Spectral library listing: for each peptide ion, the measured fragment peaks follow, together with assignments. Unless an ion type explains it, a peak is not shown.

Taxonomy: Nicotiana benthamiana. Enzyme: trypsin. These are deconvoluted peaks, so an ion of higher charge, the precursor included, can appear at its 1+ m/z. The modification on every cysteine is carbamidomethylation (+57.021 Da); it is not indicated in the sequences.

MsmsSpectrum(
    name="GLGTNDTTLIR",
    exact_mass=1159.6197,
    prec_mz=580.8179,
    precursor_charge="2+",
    ions={131.082: (13, "int. GT-CO"), 141.066: (5, "int. GT-H2O"), 143.118: (100, "a2"), 158.092: (4, "y1-NH3"), 159.076: (13, "int. GT"), 171.113: (36, "b2"), 175.119: (36, "y1"), 197.128: (4, "int. TL-H2O"), 198.087: (5, "int. TN-H2O"), 215.139: (4, "int. TL"), 216.098: (4, "int. TN"), 228.134: (10, "b3"), 230.077: (3, "int. ND"), 288.203: (14, "y2"), 311.171: (4, "b4-H2O"), 329.182: (4, "b4"), 401.287: (14, "y3"), 502.334: (28, "y4"), 603.382: (51, "y5"), 700.399: (4, "y6-H2O"), 718.409: (41, "y6"), 815.424: (8, "y7-NH3"), 832.452: (58, "y7"), 933.500: (16, "y8"), 972.509: (38, "y9-H2O"), 990.521: (82, "y9")}
)
Confidence: 0.99

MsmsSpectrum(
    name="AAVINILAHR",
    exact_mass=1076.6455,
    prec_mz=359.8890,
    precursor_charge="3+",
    ions={110.072: (4, "imm H"), 115.087: (58, "a2"), 143.082: (31, "b2"), 143.118: (16, "int. AV-CO"), 171.113: (9, "int. AV"), 175.119: (29, "y1"), 185.165: (42, "int. VI-CO"), 200.139: (20, "int. IN-CO"), 209.103: (3, "int. AH"), 213.160: (13, "int. VI"), 228.134: (34, "int. IN"), 242.150: (9, "b3"), 295.151: (5, "y2-NH3"), 312.178: (12, "y2"), 327.202: (14, "int. VIN"), 341.218: (9, "int. INI"), 366.189: (3, "y3-NH3"), 383.215: (58, "y3"), 398.240: (2, "int. AVIN"), 440.287: (2, "int. VINI"), 469.277: (2, "b5"), 479.273: (4, "y4-NH3"), 496.299: (78, "y4"), 609.383: (42, "y5"), 706.399: (9, "y6-NH3"), 723.426: (100, "y6"), 819.483: (4, "y7-NH3"), 836.509: (23, "y7")}
)
Confidence: 0.99

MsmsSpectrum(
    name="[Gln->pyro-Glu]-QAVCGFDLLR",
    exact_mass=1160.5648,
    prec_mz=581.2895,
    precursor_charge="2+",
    ions={120.081: (20, "imm F"), 133.043: (49, "imm C(cam)"), 175.119: (29, "y1"), 218.059: (10, "int. CG"), 227.175: (4, "int. LL"), 254.150: (6, "a3"), 282.145: (20, "b3"), 288.203: (10, "y2"), 401.287: (20, "y3"), 431.715: (4, "y7-H2O²⁺"), 440.721: (8, "y7²⁺"), 480.154: (4, "int. CGFD"), 516.314: (38, "y4"), 663.382: (23, "y5"), 720.403: (100, "y6"), 880.434: (54, "y7")}
)
Confidence: 0.99

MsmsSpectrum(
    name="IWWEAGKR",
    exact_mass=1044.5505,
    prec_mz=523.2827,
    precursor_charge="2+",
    ions={102.055: (1, "imm E"), 112.087: (1, "imm R-NH3"), 158.092: (2, "y1-NH3"), 159.092: (15, "imm W"), 175.119: (16, "y1"), 186.124: (1, "int. GK"), 272.175: (21, "a2"), 300.170: (17, "b2"), 316.129: (1, "int. WE"), 345.171: (2, "int. WW-CO"), 360.235: (4, "y3"), 373.166: (1, "int. WW"), 414.245: (2, "y4-NH3"), 431.272: (16, "y4"), 542.305: (2, "y5-H2O"), 543.288: (1, "y5-NH3"), 560.315: (25, "y5"), 729.365: (4, "y6-NH3"), 746.394: (100, "y6"), 915.446: (4, "y7-NH3"), 932.473: (24, "y7")}
)
Confidence: 0.99